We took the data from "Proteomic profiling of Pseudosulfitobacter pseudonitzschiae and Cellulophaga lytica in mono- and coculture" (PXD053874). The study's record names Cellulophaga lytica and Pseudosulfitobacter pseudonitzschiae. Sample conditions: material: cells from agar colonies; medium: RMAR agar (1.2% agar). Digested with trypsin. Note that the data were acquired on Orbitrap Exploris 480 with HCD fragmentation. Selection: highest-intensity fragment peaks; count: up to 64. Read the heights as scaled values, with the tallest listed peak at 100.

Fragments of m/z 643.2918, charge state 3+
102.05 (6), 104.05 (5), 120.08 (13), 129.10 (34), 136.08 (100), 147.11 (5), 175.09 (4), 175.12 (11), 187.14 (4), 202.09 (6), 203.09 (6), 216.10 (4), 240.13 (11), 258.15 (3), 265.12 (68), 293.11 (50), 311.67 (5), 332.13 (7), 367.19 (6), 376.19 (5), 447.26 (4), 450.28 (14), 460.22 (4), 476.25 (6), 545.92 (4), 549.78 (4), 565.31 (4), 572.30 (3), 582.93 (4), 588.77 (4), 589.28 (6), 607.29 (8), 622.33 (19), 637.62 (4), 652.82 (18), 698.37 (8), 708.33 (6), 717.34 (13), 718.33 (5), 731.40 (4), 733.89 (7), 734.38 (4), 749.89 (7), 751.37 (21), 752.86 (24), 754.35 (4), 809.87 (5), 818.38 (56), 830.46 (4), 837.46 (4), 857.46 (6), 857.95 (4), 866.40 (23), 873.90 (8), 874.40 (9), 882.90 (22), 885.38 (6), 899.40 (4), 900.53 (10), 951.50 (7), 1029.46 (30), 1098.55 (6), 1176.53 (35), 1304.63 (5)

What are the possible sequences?
* YEMAEKFYDEGDFKR (0.99)

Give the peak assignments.
mz,ion
102.05,imm E
104.05,imm M
120.08,imm F
136.08,imm Y
175.09,internal-MA-CO
175.12,y1
203.09,internal-MA
240.13,internal-EK-H2O
258.15,internal-EK
265.12,a2
293.11,b2
311.67,y5++
332.13,internal-EMA
367.19,y6-H2O++
376.19,y6++
450.28,y3
460.22,internal-MAEK
476.25,internal-AEKF
545.92,y13+++
565.31,y4
588.77,y9++
589.28,y9++ isotope
622.33,y5
637.62,p-NH3+++
652.82,y10++
708.33,y11-H2O++
717.34,y11++
751.37,y6
752.86,y12++
818.38,y13++
866.40,y7
873.90,y14-H2O++
874.40,y14-H2O++ isotope
882.90,y14++
899.40,b7
1029.46,y8
1176.53,y9
1304.63,y10